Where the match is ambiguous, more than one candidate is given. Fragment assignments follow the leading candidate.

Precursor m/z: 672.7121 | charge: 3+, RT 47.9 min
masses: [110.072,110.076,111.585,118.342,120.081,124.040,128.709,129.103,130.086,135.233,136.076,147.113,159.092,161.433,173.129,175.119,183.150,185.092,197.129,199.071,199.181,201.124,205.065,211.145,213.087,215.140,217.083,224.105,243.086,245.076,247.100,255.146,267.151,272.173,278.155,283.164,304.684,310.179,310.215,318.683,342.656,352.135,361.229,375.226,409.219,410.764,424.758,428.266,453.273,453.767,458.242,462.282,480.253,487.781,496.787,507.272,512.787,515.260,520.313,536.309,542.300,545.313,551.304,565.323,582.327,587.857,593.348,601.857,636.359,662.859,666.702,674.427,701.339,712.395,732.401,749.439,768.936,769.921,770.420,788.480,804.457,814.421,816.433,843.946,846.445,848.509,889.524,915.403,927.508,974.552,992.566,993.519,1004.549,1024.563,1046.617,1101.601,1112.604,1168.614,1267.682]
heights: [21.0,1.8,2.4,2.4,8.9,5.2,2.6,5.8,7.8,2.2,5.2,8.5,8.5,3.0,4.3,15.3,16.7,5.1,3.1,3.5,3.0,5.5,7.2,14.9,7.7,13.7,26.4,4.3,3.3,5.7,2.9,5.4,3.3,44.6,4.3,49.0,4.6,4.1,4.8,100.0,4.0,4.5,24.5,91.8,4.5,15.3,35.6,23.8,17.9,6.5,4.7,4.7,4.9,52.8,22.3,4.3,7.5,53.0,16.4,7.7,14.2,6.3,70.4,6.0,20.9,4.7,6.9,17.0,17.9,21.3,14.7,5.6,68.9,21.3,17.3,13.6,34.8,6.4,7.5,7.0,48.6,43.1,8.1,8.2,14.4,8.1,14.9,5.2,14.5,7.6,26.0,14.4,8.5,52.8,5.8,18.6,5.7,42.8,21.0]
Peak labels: 110.072 (Imm-H), 159.092 (Imm-W), 173.129 (internal-SL-CO), 175.119 (y1), 183.150 (internal-PI-CO), 185.092 (internal-SP), 201.124 (internal-SL), 211.145 (internal-PI), 255.146 (y2-NH3), 272.173 (y2), 283.164 (b5++), 318.683 (b6++), 342.656 (y6-NH3++), 375.226 (b7++), 409.219 (internal-ASLH), 424.758 (b8++), 428.266 (b4), 453.273 (b9++), 458.242 (y4), 487.781 (b10-H2O++), 496.787 (b10++), 512.787 (y9++), 515.260 (y5), 536.309 (b11-H2O++), 545.313 (b11++), 565.323 (b5), 593.348 (b12-NH3++), 601.857 (b12++), 636.359 (b6), 666.702 (precursor-H2O+++), 701.339 (y6), 749.439 (b7), 814.421 (y7), 848.509 (b8), 927.508 (y8), 974.552 (b10-H2O), 992.566 (b10), 1024.563 (y9), 1168.614 (y11), 1267.682 (y12)
Hits:
1. RASLHALVGSPIIWGGEPR - 99%
PTMs: none
Intensity explained: 61%
Bonds covered: 14 of 18
Neutral mass: 2015.114 Da

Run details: The sample comes from Homo sapiens. Fragmented by HCD.